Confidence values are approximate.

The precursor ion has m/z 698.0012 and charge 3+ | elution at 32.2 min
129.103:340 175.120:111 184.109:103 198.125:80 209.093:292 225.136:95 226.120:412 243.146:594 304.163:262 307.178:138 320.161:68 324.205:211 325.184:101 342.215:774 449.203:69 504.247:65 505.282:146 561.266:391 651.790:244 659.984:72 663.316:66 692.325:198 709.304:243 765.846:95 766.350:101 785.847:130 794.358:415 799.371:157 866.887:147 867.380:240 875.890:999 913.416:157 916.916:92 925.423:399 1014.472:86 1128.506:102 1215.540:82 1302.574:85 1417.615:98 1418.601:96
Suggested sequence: LKVYGIDSSNTNTHGAEER with an M+1 precursor, fairly high
Monoisotopic mass: 2090.0029 Da | Bonds covered: 16 of 18 | Protein: Probable methyltransferase-like protein 25 (METTL25, Q8N6Q8) | Residues: 198-216 | Observed mass: 2090.982 Da (M+1 peak) | Order not fixed by the main ion series: T13-H14, A16-E17
Matched peaks:
875.890 y16^2
794.358 y15^2
925.423 y17^2
561.266 y5
304.163 y2
651.790 y12^2
709.304 y13^2
867.380 y16-NH3^2
799.371 y7
913.416 y8
866.887 y16-H2O^2
785.847 y15-NH3^2
175.120 y1
1128.506 y10
766.350 y14^2 M+1
765.846 y14^2
916.916 y17-NH3^2
1014.472 y9
1302.574 y12
1215.540 y11
659.984 y18^3
449.203 int. YGID
320.161 int. VYG
504.247 y4

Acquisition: Source species: Homo sapiens. Peptides were fragmented with HCD.